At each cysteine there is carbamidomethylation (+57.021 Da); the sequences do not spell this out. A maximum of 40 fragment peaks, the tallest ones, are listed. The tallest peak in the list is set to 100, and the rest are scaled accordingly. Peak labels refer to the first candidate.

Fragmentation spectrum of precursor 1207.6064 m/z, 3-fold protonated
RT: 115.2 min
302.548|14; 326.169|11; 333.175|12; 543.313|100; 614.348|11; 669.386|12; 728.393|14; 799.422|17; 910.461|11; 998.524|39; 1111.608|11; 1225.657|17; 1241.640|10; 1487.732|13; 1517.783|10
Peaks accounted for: {"y3+": 333.175, "y5+": 543.313, "y6+": 614.348, "y7+": 728.393, "y8+": 799.422, "y10+": 998.524, "y11+": 1111.608, "y12+": 1225.657, "y14+": 1487.732, "b7+": 669.386, "b12+": 1241.640, "b14+": 1517.783, "y9-NH3+": 910.461, "int PLD": 326.169}
Possible peptides: {"KVEGGVVTDQIDYLTASEEVDFNIAQANAPLDAK": "very likely, 90%"}
Molecular formula: C158H250N40O57
Mass error: +2.2 ppm
Share of listed intensity explained: 95%
Bond coverage: 12 of 33
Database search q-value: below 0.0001

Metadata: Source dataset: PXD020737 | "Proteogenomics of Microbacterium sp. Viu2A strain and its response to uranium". The sample under study is from Microbacterium sp. Sample conditions: strain: Viu2A. Digestion: trypsin. The mass spectrometer used for acquisition was Q Exactive HF.